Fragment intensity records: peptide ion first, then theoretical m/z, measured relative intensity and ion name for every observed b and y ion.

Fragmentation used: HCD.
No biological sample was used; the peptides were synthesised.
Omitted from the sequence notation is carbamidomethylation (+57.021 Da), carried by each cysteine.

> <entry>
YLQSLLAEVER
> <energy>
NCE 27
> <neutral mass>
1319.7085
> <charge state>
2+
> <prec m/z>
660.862
ProductMz	Int.	Annotation
175.119	60	y1
277.155	380	b2
304.162	70	y2
358.701	20	y6²⁺
403.230	130	y3
405.213	240	b3
492.245	100	b4
522.788	180	y9²⁺
532.273	280	y4
579.330	50	y10²⁺
603.310	749	y5
605.329	80	b5
716.394	999	y6
718.413	50	b6
789.451	10	b7
829.478	310	y7
916.510	909	y8
1044.568	649	y9
1157.652	30	y10

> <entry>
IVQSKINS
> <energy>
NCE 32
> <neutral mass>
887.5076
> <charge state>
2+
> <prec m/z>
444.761
ProductMz	Int.	Annotation
106.050	110	y1
213.160	679	b2
220.093	130	y2
333.177	100	y3
341.218	100	b3
461.272	280	y4
548.304	839	y5
556.345	230	b5
676.362	999	y6
775.431	360	y7

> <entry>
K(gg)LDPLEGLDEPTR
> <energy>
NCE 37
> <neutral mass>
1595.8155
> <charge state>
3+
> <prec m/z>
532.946
ProductMz	Int.	Annotation
175.119	200	y1
187.113	40	y3²⁺
276.167	50	y2
284.658	30	b4²⁺
356.229	50	b2
373.219	819	y3
405.721	10	b6²⁺
471.256	410	b3
502.262	709	y4
568.309	330	b4
617.289	999	y5
681.393	320	b5
730.373	110	y6
787.394	529	y7
810.436	70	b6
867.457	220	b7
916.437	260	y8
1029.521	10	y9

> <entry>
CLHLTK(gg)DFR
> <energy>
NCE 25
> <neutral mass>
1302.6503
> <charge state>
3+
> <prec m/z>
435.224
ProductMz	Int.	Annotation
175.119	110	y1
274.122	50	b2
313.160	60	b5²⁺
322.187	999	y2
340.180	60	y4²⁺
390.704	100	y5²⁺
411.181	240	b3
434.229	40	b6²⁺
437.214	519	y3
447.246	60	y6²⁺
491.742	110	b7²⁺
515.775	330	y7²⁺
524.265	140	b4
572.317	130	y8²⁺
625.313	140	b5
679.352	130	y4
780.400	100	y5
893.484	60	y6